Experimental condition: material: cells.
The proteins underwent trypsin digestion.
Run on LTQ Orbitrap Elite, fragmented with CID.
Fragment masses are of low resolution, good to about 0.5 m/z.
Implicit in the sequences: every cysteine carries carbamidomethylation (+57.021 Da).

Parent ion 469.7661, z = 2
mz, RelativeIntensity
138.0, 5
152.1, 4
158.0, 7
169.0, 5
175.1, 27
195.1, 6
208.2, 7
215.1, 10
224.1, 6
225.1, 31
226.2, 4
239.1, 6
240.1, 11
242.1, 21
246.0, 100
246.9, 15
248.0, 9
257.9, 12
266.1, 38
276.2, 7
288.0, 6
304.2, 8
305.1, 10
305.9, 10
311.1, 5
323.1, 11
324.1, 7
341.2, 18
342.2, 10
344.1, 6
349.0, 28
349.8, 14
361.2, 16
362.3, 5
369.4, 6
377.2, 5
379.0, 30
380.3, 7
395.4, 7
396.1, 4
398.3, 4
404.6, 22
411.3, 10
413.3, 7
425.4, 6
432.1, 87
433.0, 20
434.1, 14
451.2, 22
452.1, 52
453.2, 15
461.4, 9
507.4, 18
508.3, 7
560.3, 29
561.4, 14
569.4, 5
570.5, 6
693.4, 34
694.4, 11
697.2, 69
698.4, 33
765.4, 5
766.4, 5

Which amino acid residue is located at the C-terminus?
It is arginine (R).

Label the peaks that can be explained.
175.1 → y1+
246.0 → y2+
432.1 → y4+
560.3 → y5+
697.2 → y6+
413.3 → y7++
242.1 → b2+
379.0 → b3+
507.4 → b4+
693.4 → b6+
158.0 → y1-NH3+
224.1 → b2-H2O+
225.1 → b2-NH3+
361.2 → b3-H2O+
433.0 → y4+ iso1
508.3 → b4+ iso1
561.4 → y5+ iso1
694.4 → b6+ iso1
698.4 → y6+ iso1

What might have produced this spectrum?
LQHKGEAR, very strong, 99%

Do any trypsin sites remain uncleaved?
1 skipped, after K4.

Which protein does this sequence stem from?
Ribosome-associated factor Y (yfiA, P0AD51), residues 88 to 95.